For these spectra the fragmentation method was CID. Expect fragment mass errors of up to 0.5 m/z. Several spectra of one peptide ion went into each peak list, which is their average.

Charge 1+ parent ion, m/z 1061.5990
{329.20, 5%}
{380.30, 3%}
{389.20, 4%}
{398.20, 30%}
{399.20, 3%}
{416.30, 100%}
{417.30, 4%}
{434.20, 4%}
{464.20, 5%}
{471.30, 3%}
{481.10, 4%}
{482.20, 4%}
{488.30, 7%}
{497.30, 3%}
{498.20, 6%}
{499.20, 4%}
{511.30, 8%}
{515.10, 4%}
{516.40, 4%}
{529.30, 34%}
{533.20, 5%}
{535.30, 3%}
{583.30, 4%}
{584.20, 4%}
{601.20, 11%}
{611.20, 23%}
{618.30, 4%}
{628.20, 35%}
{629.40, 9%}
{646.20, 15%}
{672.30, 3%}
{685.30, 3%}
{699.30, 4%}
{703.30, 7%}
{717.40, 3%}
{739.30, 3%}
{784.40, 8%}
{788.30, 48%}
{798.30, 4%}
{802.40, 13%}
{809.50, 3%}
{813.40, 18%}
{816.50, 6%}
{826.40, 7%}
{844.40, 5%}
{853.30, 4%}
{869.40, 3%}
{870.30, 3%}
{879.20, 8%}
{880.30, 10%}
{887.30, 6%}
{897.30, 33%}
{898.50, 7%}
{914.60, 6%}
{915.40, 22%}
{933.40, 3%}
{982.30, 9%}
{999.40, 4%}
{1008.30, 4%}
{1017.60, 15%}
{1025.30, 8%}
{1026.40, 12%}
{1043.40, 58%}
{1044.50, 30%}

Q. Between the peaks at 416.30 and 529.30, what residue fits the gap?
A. Between the peaks lies a gap of 113.00, matching leucine or isoleucine (L/I), for which the residue mass is 113.08.

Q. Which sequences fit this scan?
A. FTGQVLPTAK, probability 99%

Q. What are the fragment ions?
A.
m/z 398.20: y4-H2O
m/z 399.20: y4-H2O+i
m/z 416.30: y4
m/z 417.30: y4+i
m/z 529.30: y5
m/z 628.20: b6-H2O or y6
m/z 646.20: b6
m/z 813.40: y8
m/z 897.30: b9-H2O
m/z 915.40: b9
m/z 1043.40: p-H2O

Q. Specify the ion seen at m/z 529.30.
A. The peak at m/z 529.30 is y5: the last 5 residues (LPTAK), charge 1+.

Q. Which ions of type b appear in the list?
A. b6 and b9.

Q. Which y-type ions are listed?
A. y4, y5 and y8.

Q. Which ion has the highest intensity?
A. Ion y4 is the peak at m/z 416.30: the last 4 residues (PTAK), charge 1+.